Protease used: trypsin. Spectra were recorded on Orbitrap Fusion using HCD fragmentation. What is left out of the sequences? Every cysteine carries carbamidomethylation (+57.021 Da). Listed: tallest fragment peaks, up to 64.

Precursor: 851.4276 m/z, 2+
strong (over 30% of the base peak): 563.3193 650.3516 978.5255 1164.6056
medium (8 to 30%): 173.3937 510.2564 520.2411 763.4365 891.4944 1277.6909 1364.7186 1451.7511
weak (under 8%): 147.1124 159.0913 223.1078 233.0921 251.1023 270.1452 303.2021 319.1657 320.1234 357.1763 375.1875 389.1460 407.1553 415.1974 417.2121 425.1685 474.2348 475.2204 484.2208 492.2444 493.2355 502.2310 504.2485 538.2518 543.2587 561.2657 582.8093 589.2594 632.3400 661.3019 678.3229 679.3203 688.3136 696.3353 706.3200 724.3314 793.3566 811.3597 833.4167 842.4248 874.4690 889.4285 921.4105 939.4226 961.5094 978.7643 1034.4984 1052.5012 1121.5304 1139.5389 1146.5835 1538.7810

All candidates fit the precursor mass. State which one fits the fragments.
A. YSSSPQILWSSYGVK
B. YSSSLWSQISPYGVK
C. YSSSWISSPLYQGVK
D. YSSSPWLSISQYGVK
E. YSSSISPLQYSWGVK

(B)

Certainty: near certain
Peak identities:
ion	m/z
y1	147.1124
immonium W	159.0913
a2	223.1078
b2-H2O	233.0921
b2	251.1023
y3	303.2021
b3-H2O	320.1234
internal SSSL	375.1875
b4-H2O	407.1553
internal PYGV	417.2121
b4	425.1685
internal SSLW	474.2348
a5	510.2564
b5-H2O	520.2411
b5	538.2518
y5	563.3193
y10²⁺	582.8093
y6-H2O	632.3400
y6	650.3516
a6	696.3353
b6-H2O	706.3200
b6	724.3314
y7	763.4365
b7-H2O	793.3566
b7	811.3597
prec-H2O²⁺	842.4248
y8-NH3	874.4690
y8	891.4944
b8-H2O	921.4105
b8	939.4226
y9	978.5255
b9-H2O	1034.4984
b9	1052.5012
b10-H2O	1121.5304
b10	1139.5389
y10	1164.6056
y11	1277.6909
y12	1364.7186
y13	1451.7511
y14	1538.7810